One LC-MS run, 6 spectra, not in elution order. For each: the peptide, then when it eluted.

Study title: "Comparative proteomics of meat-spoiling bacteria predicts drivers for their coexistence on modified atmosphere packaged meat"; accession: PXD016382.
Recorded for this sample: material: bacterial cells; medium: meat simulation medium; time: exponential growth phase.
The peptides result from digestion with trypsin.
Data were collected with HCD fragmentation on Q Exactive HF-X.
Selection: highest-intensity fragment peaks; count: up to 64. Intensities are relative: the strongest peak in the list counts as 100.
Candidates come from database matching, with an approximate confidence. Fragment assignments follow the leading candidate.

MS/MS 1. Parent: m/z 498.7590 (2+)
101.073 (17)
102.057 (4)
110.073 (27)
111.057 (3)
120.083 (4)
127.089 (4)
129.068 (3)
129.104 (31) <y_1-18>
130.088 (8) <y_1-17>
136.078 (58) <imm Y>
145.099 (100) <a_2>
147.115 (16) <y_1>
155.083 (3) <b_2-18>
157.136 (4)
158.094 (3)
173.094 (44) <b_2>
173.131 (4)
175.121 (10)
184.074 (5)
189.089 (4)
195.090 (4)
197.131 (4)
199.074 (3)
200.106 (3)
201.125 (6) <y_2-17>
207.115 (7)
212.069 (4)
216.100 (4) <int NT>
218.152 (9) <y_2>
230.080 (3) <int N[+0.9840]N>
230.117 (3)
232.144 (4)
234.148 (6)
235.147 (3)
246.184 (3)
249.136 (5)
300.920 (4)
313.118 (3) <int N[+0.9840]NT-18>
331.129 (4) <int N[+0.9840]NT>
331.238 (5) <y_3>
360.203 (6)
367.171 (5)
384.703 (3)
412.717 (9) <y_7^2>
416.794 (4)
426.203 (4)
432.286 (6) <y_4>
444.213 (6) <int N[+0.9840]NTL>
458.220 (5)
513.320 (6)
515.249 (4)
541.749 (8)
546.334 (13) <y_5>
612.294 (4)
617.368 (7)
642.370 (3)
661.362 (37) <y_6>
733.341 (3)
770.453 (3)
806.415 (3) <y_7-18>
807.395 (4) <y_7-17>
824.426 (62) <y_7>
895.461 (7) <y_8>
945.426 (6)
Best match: TAYN[+0.9840]NTLAK
ID confidence: firm, 98%
Close rivals: none
Eluted at 29.2 min

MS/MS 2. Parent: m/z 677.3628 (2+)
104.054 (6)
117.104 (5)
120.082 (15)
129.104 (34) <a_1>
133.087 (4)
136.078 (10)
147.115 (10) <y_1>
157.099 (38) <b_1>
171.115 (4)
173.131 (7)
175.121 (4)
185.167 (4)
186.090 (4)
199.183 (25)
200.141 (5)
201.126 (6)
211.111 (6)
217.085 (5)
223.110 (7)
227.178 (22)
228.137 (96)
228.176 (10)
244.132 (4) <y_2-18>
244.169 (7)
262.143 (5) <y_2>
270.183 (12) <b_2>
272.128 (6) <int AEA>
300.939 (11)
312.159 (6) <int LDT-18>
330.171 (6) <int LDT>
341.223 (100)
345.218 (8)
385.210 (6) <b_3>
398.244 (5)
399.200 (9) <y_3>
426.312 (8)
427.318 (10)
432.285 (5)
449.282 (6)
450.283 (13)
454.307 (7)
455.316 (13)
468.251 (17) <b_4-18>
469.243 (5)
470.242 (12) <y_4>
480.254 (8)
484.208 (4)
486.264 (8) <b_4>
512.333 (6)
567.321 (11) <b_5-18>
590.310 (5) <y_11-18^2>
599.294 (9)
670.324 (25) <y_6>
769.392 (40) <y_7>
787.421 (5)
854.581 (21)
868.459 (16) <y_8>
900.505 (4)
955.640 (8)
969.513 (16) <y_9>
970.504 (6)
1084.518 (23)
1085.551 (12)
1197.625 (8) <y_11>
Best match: [+43.0058]-LLDTVVAEAHDK
ID confidence: good, 90%
Close rivals: none
Eluted at 59.1 min

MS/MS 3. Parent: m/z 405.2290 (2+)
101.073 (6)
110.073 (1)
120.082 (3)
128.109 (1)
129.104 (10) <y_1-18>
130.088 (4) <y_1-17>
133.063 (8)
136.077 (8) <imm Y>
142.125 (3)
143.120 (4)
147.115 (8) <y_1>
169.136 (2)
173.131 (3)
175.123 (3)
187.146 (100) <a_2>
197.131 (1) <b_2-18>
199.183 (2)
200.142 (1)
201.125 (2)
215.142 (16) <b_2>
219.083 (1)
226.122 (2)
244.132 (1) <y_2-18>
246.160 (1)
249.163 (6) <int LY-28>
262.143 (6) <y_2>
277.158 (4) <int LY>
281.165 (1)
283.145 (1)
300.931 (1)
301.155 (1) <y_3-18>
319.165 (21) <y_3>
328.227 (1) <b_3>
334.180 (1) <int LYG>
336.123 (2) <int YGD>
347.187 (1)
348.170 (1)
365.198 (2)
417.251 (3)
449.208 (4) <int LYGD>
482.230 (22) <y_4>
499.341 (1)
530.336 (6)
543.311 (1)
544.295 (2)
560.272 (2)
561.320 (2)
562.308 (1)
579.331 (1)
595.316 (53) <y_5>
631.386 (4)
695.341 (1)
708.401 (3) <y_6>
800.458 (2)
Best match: TILYGDK
ID confidence: firm, 99%
Close rivals: none
Eluted at 33.9 min

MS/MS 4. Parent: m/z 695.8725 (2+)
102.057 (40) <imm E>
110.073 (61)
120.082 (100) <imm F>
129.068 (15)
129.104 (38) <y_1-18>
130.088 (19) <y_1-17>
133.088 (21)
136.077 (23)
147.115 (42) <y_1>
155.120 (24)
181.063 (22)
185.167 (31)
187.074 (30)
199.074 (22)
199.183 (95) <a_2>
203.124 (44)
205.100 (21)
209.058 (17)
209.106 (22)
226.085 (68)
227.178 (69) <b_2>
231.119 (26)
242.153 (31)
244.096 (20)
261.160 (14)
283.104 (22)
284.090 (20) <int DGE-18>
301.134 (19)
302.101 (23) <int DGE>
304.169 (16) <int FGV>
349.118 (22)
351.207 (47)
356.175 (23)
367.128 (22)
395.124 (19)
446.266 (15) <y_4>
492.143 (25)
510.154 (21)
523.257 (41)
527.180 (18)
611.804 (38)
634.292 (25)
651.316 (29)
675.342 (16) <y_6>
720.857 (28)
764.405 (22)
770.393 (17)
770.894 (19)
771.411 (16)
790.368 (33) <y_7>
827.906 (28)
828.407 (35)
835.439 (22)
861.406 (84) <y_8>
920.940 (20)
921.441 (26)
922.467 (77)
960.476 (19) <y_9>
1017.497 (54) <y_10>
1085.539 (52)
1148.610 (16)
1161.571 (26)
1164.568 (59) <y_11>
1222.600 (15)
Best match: LLFGVAN[+0.9840]NDGEIK
ID confidence: good, 95%
Close rivals: none
Eluted at 52.5 min

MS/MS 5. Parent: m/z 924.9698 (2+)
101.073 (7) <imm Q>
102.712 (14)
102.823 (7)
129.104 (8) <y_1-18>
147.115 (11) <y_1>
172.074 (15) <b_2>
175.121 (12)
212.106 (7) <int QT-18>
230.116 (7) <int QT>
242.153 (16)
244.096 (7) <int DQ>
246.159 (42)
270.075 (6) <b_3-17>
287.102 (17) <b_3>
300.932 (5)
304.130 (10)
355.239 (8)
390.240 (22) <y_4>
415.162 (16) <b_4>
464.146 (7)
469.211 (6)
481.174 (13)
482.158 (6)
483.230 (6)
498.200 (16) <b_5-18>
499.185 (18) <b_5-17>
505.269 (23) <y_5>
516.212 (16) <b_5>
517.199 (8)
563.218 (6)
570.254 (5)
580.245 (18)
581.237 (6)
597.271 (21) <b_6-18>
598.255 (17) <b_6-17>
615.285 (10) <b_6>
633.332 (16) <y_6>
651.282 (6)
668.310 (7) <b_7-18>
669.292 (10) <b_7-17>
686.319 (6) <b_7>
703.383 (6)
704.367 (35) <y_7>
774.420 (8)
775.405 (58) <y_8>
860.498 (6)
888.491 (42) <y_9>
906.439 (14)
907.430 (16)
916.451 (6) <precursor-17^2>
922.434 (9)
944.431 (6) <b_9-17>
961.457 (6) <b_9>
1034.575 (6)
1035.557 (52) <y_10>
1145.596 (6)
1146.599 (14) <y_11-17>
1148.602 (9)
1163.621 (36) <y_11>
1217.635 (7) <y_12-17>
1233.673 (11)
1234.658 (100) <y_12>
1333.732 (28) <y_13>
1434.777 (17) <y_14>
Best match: NGDQTVAQFIAAQN[+0.9840]GSVK
ID confidence: firm, 99%
Close rivals: none
Eluted at 50.7 min

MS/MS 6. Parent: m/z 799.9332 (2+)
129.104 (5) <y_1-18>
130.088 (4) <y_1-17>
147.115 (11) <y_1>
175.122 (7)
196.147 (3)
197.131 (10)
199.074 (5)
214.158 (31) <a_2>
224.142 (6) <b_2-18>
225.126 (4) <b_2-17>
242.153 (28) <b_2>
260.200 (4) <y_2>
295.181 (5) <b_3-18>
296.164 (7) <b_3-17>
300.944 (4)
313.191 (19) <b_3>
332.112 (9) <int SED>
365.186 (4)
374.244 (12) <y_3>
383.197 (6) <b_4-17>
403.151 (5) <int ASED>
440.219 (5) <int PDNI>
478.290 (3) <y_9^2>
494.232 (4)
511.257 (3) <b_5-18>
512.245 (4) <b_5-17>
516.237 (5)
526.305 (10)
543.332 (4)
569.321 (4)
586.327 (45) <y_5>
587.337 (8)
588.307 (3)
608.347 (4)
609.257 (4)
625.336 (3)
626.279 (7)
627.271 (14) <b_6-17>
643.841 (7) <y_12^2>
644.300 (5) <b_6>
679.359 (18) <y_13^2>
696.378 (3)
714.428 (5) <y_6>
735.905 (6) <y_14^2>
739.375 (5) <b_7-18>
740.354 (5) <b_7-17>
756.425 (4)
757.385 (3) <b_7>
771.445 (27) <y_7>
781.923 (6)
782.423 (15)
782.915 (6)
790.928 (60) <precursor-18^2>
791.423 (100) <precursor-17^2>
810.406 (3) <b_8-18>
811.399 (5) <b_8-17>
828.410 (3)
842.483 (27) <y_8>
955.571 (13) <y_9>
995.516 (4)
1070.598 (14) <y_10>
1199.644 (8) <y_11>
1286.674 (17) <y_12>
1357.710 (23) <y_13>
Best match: QLASEDLAGKPDNIK
ID confidence: firm, 99%
Close rivals: none
Eluted at 39.8 min